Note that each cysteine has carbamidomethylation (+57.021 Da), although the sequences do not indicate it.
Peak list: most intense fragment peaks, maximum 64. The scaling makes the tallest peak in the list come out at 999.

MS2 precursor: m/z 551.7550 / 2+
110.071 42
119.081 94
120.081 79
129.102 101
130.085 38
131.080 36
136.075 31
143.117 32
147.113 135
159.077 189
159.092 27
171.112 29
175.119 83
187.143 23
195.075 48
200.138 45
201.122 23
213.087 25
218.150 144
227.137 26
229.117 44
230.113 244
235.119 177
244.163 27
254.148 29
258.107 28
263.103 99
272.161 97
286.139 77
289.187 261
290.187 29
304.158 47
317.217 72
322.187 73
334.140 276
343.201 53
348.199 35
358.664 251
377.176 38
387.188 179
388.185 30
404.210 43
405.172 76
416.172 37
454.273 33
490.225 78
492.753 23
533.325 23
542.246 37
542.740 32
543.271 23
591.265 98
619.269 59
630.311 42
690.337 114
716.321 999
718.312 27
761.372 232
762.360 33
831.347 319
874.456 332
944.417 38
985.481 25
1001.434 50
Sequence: TGLDPEGEER
How sure: 99%
Monoisotopic mass: 1101.4938 Da; Intensity explained: 45%; Bonds covered: 8 of 9; Species: Mus musculus; Order taken from the database: G7-E8
What each peak is: 131.080: a2 | 143.117: internal-GL-CO | 159.077: b2 | 171.112: internal-GL | 175.119: y1 | 201.122: internal-LD-CO | 213.087: internal-DP | 229.117: internal-LD | 244.163: a3 | 254.148: b3-H2O | 272.161: b3 | 286.139: internal-GLD | 304.158: y2 | 358.664: y6++ | 387.188: b4 | 416.172: y7++ | 490.225: y4 | 542.740: precursor-H2O++ | 619.269: y5 | 716.321: y6 | 831.347: y7 | 944.417: y8 | 1001.434: y9
Probable co-eluting peptide: TQLAVCQQR (2+), giving 230.113: b2 | 591.265: y4 | 690.337: y5 | 761.372: y6 | 874.456: y7

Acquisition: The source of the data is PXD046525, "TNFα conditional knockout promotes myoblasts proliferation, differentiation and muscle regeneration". Sampled organism(s): Mus musculus. The protease here was trypsin. These are HCD spectra acquired on Orbitrap Exploris 480.